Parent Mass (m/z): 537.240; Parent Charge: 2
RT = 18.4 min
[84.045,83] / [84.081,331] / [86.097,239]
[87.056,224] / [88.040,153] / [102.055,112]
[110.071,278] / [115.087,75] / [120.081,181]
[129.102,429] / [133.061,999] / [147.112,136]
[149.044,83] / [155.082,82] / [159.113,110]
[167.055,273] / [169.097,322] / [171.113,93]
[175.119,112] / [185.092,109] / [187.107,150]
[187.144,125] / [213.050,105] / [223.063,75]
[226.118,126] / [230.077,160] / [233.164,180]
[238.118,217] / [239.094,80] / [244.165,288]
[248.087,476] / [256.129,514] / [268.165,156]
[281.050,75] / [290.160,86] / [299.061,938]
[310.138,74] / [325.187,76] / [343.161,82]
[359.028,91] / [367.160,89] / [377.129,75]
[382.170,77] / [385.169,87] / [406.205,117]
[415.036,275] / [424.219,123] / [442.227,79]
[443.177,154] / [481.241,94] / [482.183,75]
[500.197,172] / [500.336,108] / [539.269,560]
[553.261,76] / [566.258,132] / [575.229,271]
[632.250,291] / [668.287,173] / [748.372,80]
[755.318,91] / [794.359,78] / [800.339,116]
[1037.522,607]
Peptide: VSSPAGPTEDN (99%)
PTMs: none; Source protein: Partner and localizer of BRCA2 (PALB2, Q86YC2); Position in protein: 487-497; Species: Homo sapiens; Measured neutral mass: 1072.465 Da; Peptide ends: one end was not made by the enzyme
What each peak is: 84.045 is imm(E-H2O), 87.056 is imm(N), 88.040 is imm(D), 102.055 is imm(E), 133.061 is y1, 159.113 is a2, 169.097 is b2-H2O, 187.107 is b2, 226.118 is internal-PAG, 230.077 is y2-H2O, 248.087 is y2, 256.129 is b3-H2O, 343.161 is internal-SSPA, 377.129 is y3, 385.169 is internal-GPTE, 424.219 is b5-H2O, 442.227 is b5, 443.177 is internal-PTED, 481.241 is b6-H2O, 553.261 is internal-PAGPTE, 575.229 is y5, 632.250 is y6, 800.339 is y8

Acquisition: Material from Homo sapiens was analysed. The proteins had been digested by trypsin. The instrument in this experiment was Q Exactive; ions were fragmented by HCD.